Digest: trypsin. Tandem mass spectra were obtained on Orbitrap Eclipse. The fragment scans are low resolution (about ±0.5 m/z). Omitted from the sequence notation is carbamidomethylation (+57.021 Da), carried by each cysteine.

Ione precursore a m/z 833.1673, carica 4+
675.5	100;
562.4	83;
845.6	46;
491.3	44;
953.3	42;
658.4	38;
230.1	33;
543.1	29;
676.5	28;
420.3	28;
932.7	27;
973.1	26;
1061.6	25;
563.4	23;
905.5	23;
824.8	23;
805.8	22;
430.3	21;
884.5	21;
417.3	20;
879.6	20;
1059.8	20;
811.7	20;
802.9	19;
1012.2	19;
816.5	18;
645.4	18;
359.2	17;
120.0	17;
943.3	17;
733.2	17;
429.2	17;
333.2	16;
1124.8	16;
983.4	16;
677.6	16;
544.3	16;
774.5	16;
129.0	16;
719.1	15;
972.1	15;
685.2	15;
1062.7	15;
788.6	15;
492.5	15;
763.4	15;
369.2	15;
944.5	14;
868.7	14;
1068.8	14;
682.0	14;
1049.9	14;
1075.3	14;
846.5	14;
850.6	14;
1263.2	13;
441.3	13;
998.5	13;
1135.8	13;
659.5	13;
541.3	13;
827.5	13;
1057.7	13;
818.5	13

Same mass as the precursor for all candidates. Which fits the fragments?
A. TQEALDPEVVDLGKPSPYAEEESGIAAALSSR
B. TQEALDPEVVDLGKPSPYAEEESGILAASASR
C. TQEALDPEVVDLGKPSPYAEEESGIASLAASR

(B)
How many b and y ions match? 14 for A, 18 for B and 15 for C.

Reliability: 99%
Matched peaks: 230.1 -> b2; 333.2 -> y3; 359.2 -> b3; 420.3 -> y4; 430.3 -> b4; 491.3 -> y5; 492.5 -> y5 13C; 562.4 -> y6; 563.4 -> y6 13C; 658.4 -> b6; 659.5 -> b6 13C; 675.5 -> y7; 676.5 -> y7 13C; 788.6 -> y8; 827.5 -> y9-H2O; 845.6 -> y9; 846.5 -> y9 13C; 884.5 -> b8; 932.7 -> y10; 1061.6 -> y11; 1062.7 -> y11 13C; 1124.8 -> y22^2+